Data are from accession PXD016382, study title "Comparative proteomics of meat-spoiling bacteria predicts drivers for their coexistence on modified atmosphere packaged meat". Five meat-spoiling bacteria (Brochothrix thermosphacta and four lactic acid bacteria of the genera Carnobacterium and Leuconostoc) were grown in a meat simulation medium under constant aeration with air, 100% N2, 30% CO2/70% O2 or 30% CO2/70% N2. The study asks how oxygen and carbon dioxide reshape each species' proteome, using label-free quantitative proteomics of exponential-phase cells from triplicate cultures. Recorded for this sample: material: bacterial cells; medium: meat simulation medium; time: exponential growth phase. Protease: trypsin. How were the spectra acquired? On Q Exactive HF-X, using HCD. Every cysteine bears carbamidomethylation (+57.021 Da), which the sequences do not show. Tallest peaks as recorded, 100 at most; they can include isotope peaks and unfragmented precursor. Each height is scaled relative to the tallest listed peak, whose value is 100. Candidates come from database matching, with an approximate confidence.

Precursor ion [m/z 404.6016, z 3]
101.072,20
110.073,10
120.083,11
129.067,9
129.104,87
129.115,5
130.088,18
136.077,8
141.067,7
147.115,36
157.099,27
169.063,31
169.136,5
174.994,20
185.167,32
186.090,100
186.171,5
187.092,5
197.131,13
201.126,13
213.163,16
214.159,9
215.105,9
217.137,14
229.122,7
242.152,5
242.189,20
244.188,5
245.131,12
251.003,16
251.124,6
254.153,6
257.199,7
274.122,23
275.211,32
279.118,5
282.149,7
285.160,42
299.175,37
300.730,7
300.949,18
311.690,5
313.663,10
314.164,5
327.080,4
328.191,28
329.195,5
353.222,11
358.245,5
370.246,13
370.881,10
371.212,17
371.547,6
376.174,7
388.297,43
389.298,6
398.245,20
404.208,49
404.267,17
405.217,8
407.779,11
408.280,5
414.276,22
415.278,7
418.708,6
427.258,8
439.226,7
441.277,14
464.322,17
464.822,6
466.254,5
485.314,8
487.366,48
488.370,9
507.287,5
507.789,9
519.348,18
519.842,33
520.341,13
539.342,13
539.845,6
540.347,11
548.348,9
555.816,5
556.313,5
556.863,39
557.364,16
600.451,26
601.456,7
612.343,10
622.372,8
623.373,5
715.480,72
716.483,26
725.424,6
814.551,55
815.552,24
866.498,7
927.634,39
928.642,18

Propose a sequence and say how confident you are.
1. VGQLVDIVLKK (firm)

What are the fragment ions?
101.07 -> immonium Q; 129.10 -> a2; 130.09 -> y1-NH3; 147.12 -> y1; 157.10 -> b2; 185.17 -> internal-LV-CO; 186.09 -> internal-GQ; 186.17 -> internal-LV-CO isotope; 187.09 -> internal-GQ isotope; 201.13 -> internal-DI-CO; 213.16 -> internal-LV; 214.16 -> internal-QL-CO; 215.11 -> internal-VD; 229.12 -> internal-DI; 242.15 -> internal-QL; 242.19 -> internal-LK; 244.19 -> y4 2+; 257.20 -> y2-H2O; 275.21 -> y2; 285.16 -> b3; 299.18 -> internal-GQL; 300.73 -> y5 2+; 328.19 -> internal-LVD; 329.20 -> internal-LVD isotope; 358.25 -> y6 2+; 388.30 -> y3; 389.30 -> y3 isotope; 398.25 -> b4; 407.78 -> y7 2+; 408.28 -> y7 2+ isotope; 427.26 -> internal-VDIV; 441.28 -> internal-LVDI; 464.32 -> y8 2+; 464.82 -> y8 2+ isotope; 487.37 -> y4; 488.37 -> y4 isotope; 519.35 -> y9-H2O 2+; 519.84 -> y9-NH3 2+; 520.34 -> y9-NH3 2+ isotope; 548.35 -> y10-NH3 2+; 556.86 -> y10 2+; 557.36 -> y10 2+ isotope; 600.45 -> y5; 601.46 -> y5 isotope; 612.34 -> b6; 715.48 -> y6; 716.48 -> y6 isotope; 725.42 -> b7; 814.55 -> y7; 815.55 -> y7 isotope; 927.63 -> y8; 928.64 -> y8 isotope